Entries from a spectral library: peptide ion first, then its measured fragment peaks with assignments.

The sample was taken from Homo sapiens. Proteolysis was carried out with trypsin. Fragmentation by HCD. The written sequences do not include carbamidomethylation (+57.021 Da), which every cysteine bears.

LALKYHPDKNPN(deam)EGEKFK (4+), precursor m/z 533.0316
143.117 | 999
129.102 | 973 y1-H2O
895.413 | 786
531.250 | 708
157.133 | 517 a2
171.112 | 344
185.128 | 263 b2
147.112 | 258 y1
175.119 | 209
300.170 | 208
266.129 | 203
949.460 | 198 y8
120.080 | 193 Imm-F
272.175 | 192
608.337 | 189 y5
702.341 | 188 y12++
475.236 | 185 y8++
136.075 | 185 Imm-Y
130.086 | 177 y1-NH3
141.102 | 157
110.071 | 153 Imm-H
294.181 | 151 y2
780.389 | 150
301.129 | 133
737.382 | 132 y6
649.000 | 127 y16+++
468.563 | 124 y12+++
672.679 | 121 y17+++
665.355 | 121
187.086 | 96
455.224 | 88 int. PDKN
640.320 | 86
509.274 | 85
611.299 | 84 y15+++
877.404 | 84
852.397 | 83 y7
726.423 | 75 b6
334.155 | 73
213.086 | 71
360.188 | 69 y6-H2O++
770.867 | 69 y13++
276.168 | 68 y4++
613.343 | 67
639.995 | 64
738.374 | 63
878.395 | 58
185.091 | 58
422.275 | 57 y3
667.313 | 57
176.019 | 56
242.185 | 56
611.974 | 55
542.302 | 54
596.297 | 52 y10++
1063.492 | 52 y9
897.406 | 51
297.965 | 51
187.143 | 51
693.826 | 49 y12-NH3++
722.359 | 48
462.561 | 48
762.369 | 48 y13-NH3++
244.165 | 48
667.004 | 47
Probability: 99%

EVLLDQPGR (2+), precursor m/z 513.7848
572.281 | 999 y5
798.449 | 764 y7
685.365 | 724 y6
201.124 | 710 a2
457.253 | 585 y4
329.194 | 474 y3
229.119 | 442 b2
199.181 | 202 int. LL-CO
183.114 | 199
324.193 | 195 b3-H2O
342.203 | 193 b3
440.226 | 128 y4-NH3
312.167 | 120 y3-NH3
211.109 | 104 b2-H2O
439.240 | 89 y4-H2O
227.176 | 82 int. LL
254.150 | 82
175.120 | 69 y1
367.233 | 46
399.728 | 43 y7++
296.198 | 37
156.102 | 37
555.253 | 32 y5-NH3
339.240 | 31
272.172 | 29
437.276 | 29 b4-H2O
260.198 | 28
110.072 | 28
357.178 | 27 int. LDQ
129.103 | 27
244.093 | 25 int. DQ
113.071 | 23
155.082 | 23 int. PG
343.211 | 19
409.283 | 15
554.269 | 15 y5-H2O
232.141 | 15 y2
213.161 | 14 int. VL
470.263 | 13 int. LLDQ
138.092 | 13
199.164 | 12
781.411 | 12
242.152 | 12
136.076 | 12
172.109 | 12
390.710 | 11
670.370 | 11
495.333 | 11
667.356 | 11 y6-H2O
324.156 | 10
552.301 | 10 b5-H2O
215.115 | 10 y2-NH3
147.114 | 10
Probability: 99%